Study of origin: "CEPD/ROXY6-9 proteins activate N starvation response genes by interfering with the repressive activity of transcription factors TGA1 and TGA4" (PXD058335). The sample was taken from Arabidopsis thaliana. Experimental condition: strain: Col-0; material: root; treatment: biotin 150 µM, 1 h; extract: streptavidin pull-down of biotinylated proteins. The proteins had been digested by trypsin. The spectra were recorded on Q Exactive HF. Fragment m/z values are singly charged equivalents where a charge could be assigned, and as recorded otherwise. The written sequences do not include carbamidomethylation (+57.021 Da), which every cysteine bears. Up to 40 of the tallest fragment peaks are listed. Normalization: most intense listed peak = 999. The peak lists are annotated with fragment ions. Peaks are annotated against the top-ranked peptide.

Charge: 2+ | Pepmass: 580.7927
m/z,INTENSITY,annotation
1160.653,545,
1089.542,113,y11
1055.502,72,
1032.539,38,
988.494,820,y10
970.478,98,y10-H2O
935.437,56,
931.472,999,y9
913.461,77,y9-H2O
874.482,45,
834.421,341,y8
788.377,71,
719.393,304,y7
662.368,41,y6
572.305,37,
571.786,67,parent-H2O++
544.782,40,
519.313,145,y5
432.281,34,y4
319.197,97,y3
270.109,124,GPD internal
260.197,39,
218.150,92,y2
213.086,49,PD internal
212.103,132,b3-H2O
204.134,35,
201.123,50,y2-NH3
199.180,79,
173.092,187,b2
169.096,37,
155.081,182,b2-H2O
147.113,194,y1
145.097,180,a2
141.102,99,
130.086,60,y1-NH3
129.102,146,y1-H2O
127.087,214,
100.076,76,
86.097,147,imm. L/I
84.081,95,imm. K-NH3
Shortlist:
1) ATGPDGE[Methyl]SLTAK (0.90)
Modified residues: methylation on E7
Elemental formula: C48H81N13O20
Error: -1.1 ppm
Share of listed intensity explained: 76%
Backbone bonds with an ion: 11 of 11
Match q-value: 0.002
Order not shown by the fragments: none